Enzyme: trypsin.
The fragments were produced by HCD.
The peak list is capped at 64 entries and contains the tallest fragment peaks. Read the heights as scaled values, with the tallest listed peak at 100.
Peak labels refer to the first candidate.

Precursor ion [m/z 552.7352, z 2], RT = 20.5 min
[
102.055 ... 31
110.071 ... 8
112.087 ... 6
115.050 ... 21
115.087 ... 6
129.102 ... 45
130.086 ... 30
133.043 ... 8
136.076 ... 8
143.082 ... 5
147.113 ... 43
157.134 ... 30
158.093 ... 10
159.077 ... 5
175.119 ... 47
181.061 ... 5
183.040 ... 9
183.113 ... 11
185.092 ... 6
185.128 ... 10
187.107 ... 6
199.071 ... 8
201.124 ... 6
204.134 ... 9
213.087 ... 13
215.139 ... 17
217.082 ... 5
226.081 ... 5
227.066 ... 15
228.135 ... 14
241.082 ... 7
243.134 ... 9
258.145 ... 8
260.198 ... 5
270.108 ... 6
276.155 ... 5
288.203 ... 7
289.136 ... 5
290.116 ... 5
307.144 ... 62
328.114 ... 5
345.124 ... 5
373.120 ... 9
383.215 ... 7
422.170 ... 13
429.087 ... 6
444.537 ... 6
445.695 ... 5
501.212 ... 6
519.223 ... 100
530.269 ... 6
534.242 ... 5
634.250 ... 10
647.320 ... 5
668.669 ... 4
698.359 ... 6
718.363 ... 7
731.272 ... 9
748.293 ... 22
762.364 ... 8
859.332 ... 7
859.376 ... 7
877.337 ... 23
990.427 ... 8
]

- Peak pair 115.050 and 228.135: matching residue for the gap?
  The gap is 113.085, which matches leucine or isoleucine (L/I), residue mass 113.084.

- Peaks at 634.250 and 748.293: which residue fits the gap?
  The peaks are 114.043 apart, matching asparagine (N) with residue mass 114.043.

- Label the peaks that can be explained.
  147.11 = y1 +K | 307.14 = y2 +C[Carbamidomethyl] | 422.17 = y3 +D | 519.22 = y4 +P | 634.25 = y5 +D | 748.29 = y6 +N | 877.34 = y7 +E | 990.43 = y8 +L | 115.05 = b1 +[Carbamyl]-A | 228.14 = b2 +L | 129.10 = y1-H2O | 130.09 = y1-NH3 | 290.12 = y2-NH3 | 501.21 = y4-H2O | 731.27 = y6-NH3 | 859.33 = y7-H2O | 185.09 = internal DP-CO | 213.09 = internal DP | 215.14 = internal LE-CO | 243.13 = internal LE | 328.11 = internal DPD | 373.12 = internal PDC[Carbamidomethyl] | 102.06 = E immonium | 133.04 = C(cam) immonium

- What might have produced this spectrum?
  [Carbamyl]-ALENDPDC[Carbamidomethyl]K, secure